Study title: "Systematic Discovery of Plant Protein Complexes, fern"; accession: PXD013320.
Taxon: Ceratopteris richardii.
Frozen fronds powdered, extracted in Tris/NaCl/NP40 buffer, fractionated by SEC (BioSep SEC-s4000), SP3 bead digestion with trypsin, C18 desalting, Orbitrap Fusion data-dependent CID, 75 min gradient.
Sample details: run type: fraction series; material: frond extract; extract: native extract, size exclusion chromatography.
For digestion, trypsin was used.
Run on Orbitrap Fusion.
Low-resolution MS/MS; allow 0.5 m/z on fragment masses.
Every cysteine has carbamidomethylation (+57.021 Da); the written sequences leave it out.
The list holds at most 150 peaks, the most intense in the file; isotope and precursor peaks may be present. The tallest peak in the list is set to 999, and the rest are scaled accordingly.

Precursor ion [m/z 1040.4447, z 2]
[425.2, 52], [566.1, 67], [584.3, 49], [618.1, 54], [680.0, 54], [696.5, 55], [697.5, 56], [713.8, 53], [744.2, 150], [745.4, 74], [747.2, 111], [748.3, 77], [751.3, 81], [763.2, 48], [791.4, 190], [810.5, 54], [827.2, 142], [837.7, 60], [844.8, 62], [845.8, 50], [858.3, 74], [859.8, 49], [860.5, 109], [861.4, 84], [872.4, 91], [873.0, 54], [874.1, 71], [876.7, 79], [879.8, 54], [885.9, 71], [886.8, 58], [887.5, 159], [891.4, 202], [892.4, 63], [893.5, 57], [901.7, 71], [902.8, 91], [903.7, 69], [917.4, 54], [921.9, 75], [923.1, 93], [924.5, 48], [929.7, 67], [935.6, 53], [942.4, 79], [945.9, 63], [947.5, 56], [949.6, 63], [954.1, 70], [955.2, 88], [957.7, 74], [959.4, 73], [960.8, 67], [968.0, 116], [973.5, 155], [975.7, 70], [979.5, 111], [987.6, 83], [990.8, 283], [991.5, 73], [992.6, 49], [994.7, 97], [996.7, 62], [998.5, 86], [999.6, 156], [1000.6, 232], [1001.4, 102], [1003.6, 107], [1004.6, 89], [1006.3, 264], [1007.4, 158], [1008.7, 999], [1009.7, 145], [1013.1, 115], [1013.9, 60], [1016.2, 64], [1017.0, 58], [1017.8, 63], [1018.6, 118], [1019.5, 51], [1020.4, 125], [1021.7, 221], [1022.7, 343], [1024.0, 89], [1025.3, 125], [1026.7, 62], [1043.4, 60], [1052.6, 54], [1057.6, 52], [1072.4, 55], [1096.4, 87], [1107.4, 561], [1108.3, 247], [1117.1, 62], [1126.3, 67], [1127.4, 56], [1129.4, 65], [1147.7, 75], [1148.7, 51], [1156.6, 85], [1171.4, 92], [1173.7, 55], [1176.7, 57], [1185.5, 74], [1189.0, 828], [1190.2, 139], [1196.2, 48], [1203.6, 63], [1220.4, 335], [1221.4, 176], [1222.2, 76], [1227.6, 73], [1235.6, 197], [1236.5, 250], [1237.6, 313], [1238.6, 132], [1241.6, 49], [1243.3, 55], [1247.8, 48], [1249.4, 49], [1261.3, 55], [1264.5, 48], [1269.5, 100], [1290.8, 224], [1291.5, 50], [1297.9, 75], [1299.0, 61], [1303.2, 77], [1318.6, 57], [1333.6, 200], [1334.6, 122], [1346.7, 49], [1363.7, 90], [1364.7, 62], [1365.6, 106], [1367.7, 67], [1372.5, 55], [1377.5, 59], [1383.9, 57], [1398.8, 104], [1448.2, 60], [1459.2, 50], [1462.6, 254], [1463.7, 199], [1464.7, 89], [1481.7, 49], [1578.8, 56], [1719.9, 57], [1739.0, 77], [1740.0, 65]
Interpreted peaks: y3+ 425.2 | y6+ 744.2 | y6+ isotope 745.4 | b6+ 747.2 | b7+ 860.5 | y7+ 891.4 | y7+ isotope 892.4 | b8+ 973.5 | y8+ 1006.3 | y8+ isotope 1007.4 | y9+ 1107.4 | y9+ isotope 1108.3 | y10+ 1220.4 | y10+ isotope 1221.4 | b11-H2O+ 1318.6 | y11+ 1333.6 | y11+ isotope 1334.6 | a12+ 1365.6 | y12+ 1462.6 | y12+ isotope 1463.7
Likeliest peptide: YPEDIELLTDM[Oxidation]GM[Oxidation]DSYR
Estimated confidence: 99%
Precursor error: -3.1 ppm
Share of listed intensity explained: 22%
Order not fixed by the main ion series: Y1-I5, G12-D14, S15-R17